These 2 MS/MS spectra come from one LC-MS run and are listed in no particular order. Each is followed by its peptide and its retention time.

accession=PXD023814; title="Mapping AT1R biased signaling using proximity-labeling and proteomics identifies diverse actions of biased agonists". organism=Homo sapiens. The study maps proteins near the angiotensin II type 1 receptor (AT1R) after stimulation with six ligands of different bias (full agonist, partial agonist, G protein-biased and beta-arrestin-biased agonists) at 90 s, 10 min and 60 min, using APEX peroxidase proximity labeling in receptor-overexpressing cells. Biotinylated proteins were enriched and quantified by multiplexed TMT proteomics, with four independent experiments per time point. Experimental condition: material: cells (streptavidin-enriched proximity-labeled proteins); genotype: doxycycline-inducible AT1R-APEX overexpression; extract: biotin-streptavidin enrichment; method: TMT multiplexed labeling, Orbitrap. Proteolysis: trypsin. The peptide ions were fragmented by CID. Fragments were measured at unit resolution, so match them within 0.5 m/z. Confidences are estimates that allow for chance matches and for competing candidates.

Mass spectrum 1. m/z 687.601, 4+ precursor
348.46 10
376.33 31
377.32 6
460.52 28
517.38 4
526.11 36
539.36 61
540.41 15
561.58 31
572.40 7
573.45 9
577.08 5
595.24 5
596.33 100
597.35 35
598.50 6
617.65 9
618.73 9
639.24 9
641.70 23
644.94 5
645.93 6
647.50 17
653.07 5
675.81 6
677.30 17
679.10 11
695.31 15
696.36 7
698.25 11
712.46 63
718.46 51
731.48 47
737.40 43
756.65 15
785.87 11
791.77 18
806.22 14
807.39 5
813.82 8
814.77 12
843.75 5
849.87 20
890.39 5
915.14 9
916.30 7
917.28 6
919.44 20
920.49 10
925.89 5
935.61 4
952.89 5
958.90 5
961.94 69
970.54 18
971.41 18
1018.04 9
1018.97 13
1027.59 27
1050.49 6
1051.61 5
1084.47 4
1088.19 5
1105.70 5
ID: [TMT6plex]-AYIDNLMADGTC[Carbamidomethyl]QDAAIVGYK[TMT6plex]
Confidence: near certain
Peak annotations:
* 376.33 = y1+
* 539.36 = y2+
* 596.33 = y3+
* 695.31 = y4+
* 348.46 = y4++
* 756.65 = y12++
* 813.82 = y13++
* 849.87 = y14++
* 915.14 = y15++
* 971.41 = y16++
* 806.22 = b5+
* 919.44 = b6+
* 1050.49 = b7+
* 647.50 = b10++
* 698.25 = b11++
* 970.54 = b16++
* 890.39 = b14-H2O++
* 925.89 = b15-H2O++
* 1018.04 = b17-H2O++
* 677.30 = y10++ or y4-H2O+
* 377.32 = y1+ iso1
* 540.41 = y2+ iso1
* 597.35 = y3+ iso1
* 696.36 = y4+ iso1
* 807.39 = b5+ iso1
* 920.49 = b6+ iso1
Retention time: 73.4 min

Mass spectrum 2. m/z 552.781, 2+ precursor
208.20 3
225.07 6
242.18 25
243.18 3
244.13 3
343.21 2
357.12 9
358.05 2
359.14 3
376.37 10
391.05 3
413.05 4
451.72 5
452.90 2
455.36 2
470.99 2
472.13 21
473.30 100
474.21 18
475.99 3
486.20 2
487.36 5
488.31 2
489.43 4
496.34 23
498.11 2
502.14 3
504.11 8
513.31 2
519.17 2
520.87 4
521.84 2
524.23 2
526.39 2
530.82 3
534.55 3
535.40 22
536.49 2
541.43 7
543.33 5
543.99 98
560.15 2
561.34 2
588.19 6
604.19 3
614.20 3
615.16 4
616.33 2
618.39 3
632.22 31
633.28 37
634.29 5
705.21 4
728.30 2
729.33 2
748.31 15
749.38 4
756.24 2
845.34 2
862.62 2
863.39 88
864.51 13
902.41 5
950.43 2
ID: IQDDC[Carbamidomethyl]PK[TMT6plex]
Confidence: near certain
Peak annotations:
* 376.37 = y1+
* 473.30 = y2+
* 633.28 = y3+
* 748.31 = y4+
* 863.39 = y5+
* 496.34 = y6++
* 242.18 = b2+
* 357.12 = b3+
* 472.13 = b4+
* 632.22 = b5+
* 729.33 = b6+
* 359.14 = y1-NH3+
* 845.34 = y5-H2O+
* 225.07 = b2-NH3+
* 614.20 = b5-H2O+
* 615.16 = b5-NH3+
* 604.19 = a5+
* 543.99 = precursor-H2O++
* 358.05 = b3+ iso1
* 474.21 = y2+ iso1
* 634.29 = y3+ iso1
* 749.38 = y4+ iso1
* 864.51 = y5+ iso1
Retention time: 5.5 min